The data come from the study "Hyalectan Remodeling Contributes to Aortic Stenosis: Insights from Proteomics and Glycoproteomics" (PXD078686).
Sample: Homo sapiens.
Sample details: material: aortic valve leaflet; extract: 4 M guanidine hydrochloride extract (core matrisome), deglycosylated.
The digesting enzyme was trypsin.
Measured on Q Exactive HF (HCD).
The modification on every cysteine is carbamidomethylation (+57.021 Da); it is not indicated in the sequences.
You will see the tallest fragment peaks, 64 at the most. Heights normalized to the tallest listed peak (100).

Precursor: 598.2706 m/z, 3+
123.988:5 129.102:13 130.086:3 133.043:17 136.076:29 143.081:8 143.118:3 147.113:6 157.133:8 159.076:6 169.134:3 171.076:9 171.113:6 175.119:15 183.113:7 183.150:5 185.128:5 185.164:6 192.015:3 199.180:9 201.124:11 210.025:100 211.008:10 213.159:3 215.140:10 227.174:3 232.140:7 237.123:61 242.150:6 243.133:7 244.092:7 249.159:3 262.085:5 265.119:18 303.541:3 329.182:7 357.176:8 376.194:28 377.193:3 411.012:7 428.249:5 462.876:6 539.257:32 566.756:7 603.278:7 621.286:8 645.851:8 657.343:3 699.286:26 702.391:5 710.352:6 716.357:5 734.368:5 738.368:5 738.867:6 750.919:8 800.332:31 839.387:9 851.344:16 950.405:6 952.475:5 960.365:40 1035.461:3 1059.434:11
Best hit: TYLGN[+0.9840]ALVCTCYGGSR [fairly high, 95%]
PTMs: deamidation on N5
Theoretical neutral mass: 1791.7920 Da
Error: -1.1 ppm
Matched intensity: 52%
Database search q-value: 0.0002
Species: Homo sapiens
Measured neutral mass: 1791.790 Da
Order taken from the database: T1-Y2, L3-A6, G13-S15
Peak labels: 133.043 = imm C(cam) | 136.076 = imm Y | 143.118 = int. LG-CO | 157.133 = int. AL-CO | 171.113 = int. LG | 175.119 = y1 | 185.128 = int. AL | 185.164 = int. LV-CO | 213.159 = int. LV | 237.123 = a2 | 244.092 = int. GN[+0.9840]A | 262.085 = int. CT | 265.119 = b2 | 357.176 = int. LGN[+0.9840]A | 376.194 = y4 | 539.257 = y5 | 603.278 = b6-H2O | 621.286 = b6 | 699.286 = y6 | 716.357 = b7-H2O | 734.368 = b7 | 800.332 = y7 | 960.365 = y8 | 1059.434 = y9